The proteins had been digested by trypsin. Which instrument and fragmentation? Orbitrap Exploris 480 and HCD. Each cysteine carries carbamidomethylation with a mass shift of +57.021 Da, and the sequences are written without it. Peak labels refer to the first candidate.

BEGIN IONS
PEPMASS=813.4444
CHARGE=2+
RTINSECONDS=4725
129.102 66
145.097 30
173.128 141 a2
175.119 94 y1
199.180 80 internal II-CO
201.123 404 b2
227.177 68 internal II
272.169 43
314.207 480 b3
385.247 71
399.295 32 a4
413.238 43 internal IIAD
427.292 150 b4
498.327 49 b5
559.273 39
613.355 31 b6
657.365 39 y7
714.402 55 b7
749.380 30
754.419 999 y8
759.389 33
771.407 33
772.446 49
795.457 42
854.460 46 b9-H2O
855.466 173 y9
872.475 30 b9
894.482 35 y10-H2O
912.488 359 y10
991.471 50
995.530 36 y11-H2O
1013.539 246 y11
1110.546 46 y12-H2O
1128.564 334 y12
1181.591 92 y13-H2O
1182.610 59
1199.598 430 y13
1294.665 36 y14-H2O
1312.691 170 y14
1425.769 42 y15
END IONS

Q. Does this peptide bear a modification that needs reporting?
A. None.

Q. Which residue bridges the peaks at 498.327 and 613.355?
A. For a gap of 115.028, the match is aspartate (D), with residue mass 115.027.

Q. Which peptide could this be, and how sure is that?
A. TVIIADTGTPPSGGALR - 0.99